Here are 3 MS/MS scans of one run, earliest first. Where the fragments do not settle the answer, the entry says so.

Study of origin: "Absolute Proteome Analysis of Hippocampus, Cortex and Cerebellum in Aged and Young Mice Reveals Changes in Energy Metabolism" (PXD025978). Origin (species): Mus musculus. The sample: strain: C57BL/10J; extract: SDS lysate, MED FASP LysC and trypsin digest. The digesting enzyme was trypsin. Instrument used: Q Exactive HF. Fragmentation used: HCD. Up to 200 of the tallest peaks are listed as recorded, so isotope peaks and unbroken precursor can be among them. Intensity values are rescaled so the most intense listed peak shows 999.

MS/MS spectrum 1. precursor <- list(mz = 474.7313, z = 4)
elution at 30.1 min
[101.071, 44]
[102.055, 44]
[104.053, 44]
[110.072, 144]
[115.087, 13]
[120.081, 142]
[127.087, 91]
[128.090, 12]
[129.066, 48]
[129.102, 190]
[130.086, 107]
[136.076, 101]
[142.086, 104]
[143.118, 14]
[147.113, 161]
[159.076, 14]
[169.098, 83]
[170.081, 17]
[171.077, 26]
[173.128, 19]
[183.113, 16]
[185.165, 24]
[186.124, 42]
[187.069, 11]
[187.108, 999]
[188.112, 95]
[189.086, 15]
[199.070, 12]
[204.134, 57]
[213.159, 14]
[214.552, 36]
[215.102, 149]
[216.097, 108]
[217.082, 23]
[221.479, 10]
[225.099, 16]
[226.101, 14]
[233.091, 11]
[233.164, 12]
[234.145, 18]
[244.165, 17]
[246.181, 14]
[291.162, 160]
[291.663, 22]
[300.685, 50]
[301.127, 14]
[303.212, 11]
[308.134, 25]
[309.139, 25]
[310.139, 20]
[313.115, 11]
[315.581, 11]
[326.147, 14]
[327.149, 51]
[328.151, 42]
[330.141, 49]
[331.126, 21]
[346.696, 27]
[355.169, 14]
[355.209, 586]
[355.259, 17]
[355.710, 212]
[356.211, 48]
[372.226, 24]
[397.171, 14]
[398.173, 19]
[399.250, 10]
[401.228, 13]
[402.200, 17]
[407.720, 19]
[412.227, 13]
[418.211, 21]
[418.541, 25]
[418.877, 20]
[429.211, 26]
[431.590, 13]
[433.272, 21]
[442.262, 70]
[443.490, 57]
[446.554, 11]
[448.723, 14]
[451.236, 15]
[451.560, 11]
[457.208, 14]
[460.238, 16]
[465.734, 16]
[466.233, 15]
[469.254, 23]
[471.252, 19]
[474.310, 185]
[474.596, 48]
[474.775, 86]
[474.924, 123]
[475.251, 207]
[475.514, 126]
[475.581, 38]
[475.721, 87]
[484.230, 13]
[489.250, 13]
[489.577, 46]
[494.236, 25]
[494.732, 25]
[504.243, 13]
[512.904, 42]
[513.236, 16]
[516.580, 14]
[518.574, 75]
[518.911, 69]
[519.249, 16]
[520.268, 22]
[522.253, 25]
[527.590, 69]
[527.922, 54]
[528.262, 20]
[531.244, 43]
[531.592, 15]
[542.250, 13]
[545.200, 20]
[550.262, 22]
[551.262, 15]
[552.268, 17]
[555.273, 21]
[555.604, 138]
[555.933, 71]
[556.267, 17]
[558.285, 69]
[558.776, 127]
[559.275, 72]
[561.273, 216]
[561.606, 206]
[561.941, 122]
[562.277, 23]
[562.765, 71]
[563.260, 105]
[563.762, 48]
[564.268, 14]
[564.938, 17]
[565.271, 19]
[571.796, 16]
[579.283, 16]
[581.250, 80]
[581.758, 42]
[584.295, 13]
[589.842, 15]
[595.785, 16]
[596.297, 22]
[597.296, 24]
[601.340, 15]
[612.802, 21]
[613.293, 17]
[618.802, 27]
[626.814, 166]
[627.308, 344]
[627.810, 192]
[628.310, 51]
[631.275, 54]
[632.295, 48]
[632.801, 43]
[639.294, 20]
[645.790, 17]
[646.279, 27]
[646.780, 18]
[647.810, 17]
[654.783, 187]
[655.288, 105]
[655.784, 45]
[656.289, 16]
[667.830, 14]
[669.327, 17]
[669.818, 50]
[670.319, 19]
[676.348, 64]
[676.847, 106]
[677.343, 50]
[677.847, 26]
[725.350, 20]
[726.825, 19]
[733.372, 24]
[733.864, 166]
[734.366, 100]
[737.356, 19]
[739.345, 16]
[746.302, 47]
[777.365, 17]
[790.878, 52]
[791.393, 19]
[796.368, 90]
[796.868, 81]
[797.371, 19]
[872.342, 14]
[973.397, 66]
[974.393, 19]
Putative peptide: DVTNNVHYEN[Deamidated]YRSRK (70%) or DVTNN[Deamidated]VHYENYRSRK (20%) or DVTN[Deamidated]NVHYENYRSRK (5%)
The peaks do not settle the modification site.
Species: Mus musculus | Observed mass: 1894.896 Da
Assignments (top candidate):
147.113 y1+
303.212 y2+
355.209 y5++
558.776 y8++
627.308 y9++
418.541 y9+++
676.847 y10++
451.560 y10+++
733.864 y11++
489.577 y11+++
790.878 y12++
527.590 y12+++
561.273 y13+++
215.102 b2+
129.102 y1-H2O+
130.086 y1-NH3+
346.696 y5-NH3++
550.262 y8-NH3++
667.830 y10-H2O++
725.350 y11-NH3++
187.108 a2+
216.097 int(TN)
301.127 int(HY)
330.141 int(TNN)
429.211 int(VTNN)
545.200 int(HYEN[Deamidated])
102.055 imm(E)
110.072 imm(H)
136.076 imm(Y)
188.112 a2+ iso1
355.710 y5++ iso1
356.211 y5++ iso2
418.877 y9+++ iso1
527.922 y12+++ iso1
559.275 y8++ iso1
561.606 y13+++ iso1
561.941 y13+++ iso2
562.277 y13+++ iso3
627.810 y9++ iso1
628.310 y9++ iso2
677.343 y10++ iso1
677.847 y10++ iso2
734.366 y11++ iso1

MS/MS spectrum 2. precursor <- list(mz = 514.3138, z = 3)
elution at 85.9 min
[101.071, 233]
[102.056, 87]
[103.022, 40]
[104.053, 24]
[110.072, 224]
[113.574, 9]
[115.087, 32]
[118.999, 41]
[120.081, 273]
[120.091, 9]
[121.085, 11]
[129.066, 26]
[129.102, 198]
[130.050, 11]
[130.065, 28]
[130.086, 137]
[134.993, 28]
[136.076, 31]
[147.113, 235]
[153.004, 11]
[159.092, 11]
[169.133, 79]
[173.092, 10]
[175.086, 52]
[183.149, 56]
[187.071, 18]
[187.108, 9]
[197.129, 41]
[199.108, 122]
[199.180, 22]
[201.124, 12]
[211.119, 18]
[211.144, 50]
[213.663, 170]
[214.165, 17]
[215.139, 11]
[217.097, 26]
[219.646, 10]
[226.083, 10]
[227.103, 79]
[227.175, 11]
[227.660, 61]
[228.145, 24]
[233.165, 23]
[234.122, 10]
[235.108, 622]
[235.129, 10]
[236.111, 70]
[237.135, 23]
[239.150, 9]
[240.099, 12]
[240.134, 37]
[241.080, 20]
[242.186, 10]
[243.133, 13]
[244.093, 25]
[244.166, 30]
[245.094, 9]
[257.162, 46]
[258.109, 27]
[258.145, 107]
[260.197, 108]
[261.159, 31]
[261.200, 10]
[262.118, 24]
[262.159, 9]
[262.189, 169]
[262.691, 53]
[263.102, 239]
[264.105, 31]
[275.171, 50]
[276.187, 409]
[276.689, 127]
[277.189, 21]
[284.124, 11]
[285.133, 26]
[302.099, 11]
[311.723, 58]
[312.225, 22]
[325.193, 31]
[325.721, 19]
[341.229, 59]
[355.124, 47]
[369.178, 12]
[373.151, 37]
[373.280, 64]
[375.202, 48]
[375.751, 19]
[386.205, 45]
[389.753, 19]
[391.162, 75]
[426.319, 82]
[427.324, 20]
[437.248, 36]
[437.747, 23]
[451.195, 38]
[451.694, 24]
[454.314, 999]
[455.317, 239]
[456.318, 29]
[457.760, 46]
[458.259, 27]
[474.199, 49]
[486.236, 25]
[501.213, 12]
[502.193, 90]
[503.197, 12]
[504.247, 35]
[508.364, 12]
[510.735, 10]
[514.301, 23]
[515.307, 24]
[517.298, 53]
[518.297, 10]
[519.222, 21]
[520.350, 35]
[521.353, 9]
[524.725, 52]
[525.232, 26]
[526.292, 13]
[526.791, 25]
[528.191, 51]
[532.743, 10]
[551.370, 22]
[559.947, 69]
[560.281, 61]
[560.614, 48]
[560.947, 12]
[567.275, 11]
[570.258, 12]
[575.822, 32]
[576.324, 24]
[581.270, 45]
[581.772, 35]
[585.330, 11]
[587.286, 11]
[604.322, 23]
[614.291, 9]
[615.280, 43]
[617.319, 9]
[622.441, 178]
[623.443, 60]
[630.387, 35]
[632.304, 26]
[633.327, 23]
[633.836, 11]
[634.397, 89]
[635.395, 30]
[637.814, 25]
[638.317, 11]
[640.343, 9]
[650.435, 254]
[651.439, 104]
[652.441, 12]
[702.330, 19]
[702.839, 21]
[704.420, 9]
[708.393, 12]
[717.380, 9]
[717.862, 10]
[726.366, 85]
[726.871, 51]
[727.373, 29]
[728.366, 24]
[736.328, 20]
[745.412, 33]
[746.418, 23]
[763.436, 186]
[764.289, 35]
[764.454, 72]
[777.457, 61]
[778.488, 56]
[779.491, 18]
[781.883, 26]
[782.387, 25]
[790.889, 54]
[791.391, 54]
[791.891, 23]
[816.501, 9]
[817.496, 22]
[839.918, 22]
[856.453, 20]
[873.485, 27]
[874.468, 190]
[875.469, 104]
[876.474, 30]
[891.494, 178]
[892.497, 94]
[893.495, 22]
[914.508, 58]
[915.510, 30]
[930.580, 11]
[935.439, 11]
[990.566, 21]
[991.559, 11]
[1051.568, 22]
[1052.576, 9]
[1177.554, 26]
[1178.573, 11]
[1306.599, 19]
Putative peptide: ARLLPVQENFLLK (99%)
Bond coverage: 11 of 12 | Species: Mus musculus | Observed mass: 1539.920 Da | Peptide ends: one end was not made by the enzyme
Assignments:
147.113 y1+
260.197 y2+
373.280 y3+
520.350 y4+
634.397 y5+
763.436 y6+
891.494 y7+
990.566 y8+
228.145 b2+
341.229 b3+
454.314 b4+
227.660 b4++
551.370 b5+
276.187 b5++
650.435 b6+
325.721 b6++
778.488 b7+
389.753 b7++
129.102 y1-H2O+
130.086 y1-NH3+
242.186 y2-H2O+
873.485 y7-H2O+
874.468 y7-NH3+
437.248 y7-H2O++
211.119 b2-NH3+
575.822 b10-H2O++
426.319 a4+
622.441 a6+
169.133 int(PV-CO)
183.149 int(LP-CO)
197.129 int(PV)
199.180 int(LL-CO)
211.144 int(LP)
226.083 int(EN-H2O)
227.175 int(LL)
233.165 int(FL-CO)
234.122 int(NF-CO)
240.099 int(QE-H2O)
244.093 int(EN)
258.109 int(QE)
261.159 int(FL)
262.118 int(NF)
373.151 int(ENF-H2O)
375.202 int(NFL)
391.162 int(ENF)
504.247 int(ENFL)
519.222 int(QENF)
101.071 imm(Q)
102.056 imm(E)
120.081 imm(F)
121.085 imm(F) iso1
245.094 int(EN) iso1
261.200 y2+ iso1
276.689 b5++ iso1
277.189 b5++ iso2
427.324 a4+ iso1
437.747 y7-H2O++ iso1
455.317 b4+ iso1
456.318 b4+ iso2
521.353 y4+ iso1
576.324 b10-H2O++ iso1
623.443 a6+ iso1
635.395 y5+ iso1
651.439 b6+ iso1
652.441 b6+ iso2
779.491 b7+ iso1
875.469 y7-NH3+ iso1
876.474 y7-NH3+ iso2
892.497 y7+ iso1
893.495 y7+ iso2

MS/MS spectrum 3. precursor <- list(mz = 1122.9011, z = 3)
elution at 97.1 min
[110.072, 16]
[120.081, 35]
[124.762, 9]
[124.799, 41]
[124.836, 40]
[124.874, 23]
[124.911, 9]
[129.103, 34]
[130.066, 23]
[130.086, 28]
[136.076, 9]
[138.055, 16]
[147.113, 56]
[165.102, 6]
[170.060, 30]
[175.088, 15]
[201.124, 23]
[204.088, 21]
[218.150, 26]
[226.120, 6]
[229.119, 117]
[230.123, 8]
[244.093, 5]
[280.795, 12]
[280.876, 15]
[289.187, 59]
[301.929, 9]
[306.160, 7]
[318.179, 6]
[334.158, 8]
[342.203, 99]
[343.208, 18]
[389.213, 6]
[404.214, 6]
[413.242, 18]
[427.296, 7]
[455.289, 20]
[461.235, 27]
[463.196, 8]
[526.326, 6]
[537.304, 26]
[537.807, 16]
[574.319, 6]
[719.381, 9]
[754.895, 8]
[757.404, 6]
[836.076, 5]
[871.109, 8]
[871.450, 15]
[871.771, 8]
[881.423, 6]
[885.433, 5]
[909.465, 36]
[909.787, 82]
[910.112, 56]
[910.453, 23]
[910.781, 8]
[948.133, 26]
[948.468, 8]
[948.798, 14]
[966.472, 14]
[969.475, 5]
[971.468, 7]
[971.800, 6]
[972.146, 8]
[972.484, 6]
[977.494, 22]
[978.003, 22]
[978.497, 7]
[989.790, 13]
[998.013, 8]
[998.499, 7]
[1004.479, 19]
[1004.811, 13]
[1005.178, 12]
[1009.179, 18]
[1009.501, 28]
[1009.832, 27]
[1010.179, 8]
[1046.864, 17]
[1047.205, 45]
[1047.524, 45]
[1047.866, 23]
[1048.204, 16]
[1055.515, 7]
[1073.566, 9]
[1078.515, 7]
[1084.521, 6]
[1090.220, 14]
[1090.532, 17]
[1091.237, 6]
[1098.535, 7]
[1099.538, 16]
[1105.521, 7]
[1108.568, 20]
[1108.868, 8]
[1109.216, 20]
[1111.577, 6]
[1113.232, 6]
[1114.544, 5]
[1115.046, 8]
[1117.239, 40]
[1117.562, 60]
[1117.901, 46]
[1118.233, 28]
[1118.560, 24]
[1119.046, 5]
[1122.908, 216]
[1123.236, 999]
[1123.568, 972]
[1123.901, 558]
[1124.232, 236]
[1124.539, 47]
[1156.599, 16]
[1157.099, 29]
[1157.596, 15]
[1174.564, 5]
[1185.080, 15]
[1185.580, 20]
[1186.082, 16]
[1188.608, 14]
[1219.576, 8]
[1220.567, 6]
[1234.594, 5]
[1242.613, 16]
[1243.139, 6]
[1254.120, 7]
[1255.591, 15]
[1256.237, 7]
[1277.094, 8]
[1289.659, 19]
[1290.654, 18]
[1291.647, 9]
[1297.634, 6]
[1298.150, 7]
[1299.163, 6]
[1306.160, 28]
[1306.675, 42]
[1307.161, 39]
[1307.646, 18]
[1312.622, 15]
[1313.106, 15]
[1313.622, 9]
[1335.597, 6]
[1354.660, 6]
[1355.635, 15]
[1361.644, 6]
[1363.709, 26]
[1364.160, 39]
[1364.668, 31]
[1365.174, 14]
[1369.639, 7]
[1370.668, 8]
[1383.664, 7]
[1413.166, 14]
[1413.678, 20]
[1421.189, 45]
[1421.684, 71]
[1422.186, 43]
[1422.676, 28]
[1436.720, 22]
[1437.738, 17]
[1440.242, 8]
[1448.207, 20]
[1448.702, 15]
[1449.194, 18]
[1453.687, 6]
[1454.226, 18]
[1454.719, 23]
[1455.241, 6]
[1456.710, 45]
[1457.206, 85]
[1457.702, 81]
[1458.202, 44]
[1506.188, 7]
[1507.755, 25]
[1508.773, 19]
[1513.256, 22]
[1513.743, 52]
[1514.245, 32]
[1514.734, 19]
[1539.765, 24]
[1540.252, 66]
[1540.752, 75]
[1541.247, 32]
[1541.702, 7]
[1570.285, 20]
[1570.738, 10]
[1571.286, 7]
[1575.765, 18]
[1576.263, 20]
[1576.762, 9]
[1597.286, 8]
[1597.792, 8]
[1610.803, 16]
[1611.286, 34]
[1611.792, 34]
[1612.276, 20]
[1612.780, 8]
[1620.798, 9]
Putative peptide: VEIIANDQGN[Deamidated]RTTPSYVAFTDTERLIGDAAK (80%) or VEIIAN[Deamidated]DQGNRTTPSYVAFTDTERLIGDAAK (15%)
The peaks do not settle the modification site.
Observed mass: 3365.681 Da
Assignments (top candidate):
147.113 y1+
218.150 y2+
289.187 y3+
404.214 y4+
461.235 y5+
574.319 y6+
537.304 y10++
1188.608 y11+
1289.659 y12+
1436.720 y13+
1507.755 y14+
977.494 y18++
1156.599 y21++
1242.613 y23++
1364.160 y25++
1421.189 y26++
1456.710 y27++
1513.256 y28++
1046.864 y29+++
229.119 b2+
342.203 b3+
455.289 b4+
526.326 b5+
1055.515 b10+
1539.765 b28++
1610.803 b30++
129.103 y1-H2O+
130.086 y1-NH3+
1297.634 y24-H2O++
1355.635 y25-NH3++
1448.207 y27-NH3++
201.124 a2+
1117.239 precursor-NH3+++
244.093 int(DQ)
120.081 imm(F)
136.076 imm(Y)
230.123 b2+ iso1
343.208 b3+ iso1
537.807 y10++ iso1
978.003 y18++ iso1
978.497 y18++ iso2
1047.205 y29+++ iso1
1157.099 y21++ iso1
1157.596 y21++ iso2
1290.654 y12+ iso1
1291.647 y12+ iso2
1364.668 y25++ iso1
1365.174 y25++ iso2
1421.684 y26++ iso1
1422.186 y26++ iso2
1422.676 y26++ iso3
1448.702 y27-NH3++ iso1
1449.194 y27-NH3++ iso2
1457.206 y27++ iso1
1457.702 y27++ iso2
1458.202 y27++ iso3